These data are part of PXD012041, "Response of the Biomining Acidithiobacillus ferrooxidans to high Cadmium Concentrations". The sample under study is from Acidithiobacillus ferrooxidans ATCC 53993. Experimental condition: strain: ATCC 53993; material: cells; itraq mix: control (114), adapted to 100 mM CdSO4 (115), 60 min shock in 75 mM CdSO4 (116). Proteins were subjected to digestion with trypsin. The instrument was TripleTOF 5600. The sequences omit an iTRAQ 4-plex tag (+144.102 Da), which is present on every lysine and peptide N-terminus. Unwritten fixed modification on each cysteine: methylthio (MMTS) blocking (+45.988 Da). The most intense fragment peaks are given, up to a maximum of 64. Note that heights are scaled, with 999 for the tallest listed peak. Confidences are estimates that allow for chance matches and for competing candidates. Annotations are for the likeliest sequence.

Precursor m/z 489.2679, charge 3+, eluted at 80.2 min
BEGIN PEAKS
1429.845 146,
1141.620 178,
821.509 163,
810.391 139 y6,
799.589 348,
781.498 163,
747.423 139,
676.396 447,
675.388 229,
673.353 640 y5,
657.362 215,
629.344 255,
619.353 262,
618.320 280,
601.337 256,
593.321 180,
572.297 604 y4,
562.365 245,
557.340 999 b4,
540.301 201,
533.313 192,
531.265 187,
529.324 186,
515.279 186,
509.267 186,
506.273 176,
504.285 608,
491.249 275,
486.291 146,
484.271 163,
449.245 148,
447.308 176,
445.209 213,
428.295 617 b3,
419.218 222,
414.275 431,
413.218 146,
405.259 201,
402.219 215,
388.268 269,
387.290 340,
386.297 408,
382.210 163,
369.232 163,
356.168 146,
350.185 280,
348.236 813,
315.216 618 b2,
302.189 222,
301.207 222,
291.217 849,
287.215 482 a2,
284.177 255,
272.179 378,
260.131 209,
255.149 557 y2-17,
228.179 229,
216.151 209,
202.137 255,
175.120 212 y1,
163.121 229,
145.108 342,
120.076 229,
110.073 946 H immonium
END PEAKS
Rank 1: GLIEVHTWNPR (confident, 99%)
Formula: C64[13C]3H104N19[15N]O17
Precursor mass error: -9.6 ppm
Explained intensity: 29%
Bond coverage: 7 of 10
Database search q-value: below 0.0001
From protein: tRNA (guanine-N(1)-)-methyltransferase (trmD, A0A2W1K2L5)
Measured neutral mass: 1464.782 Da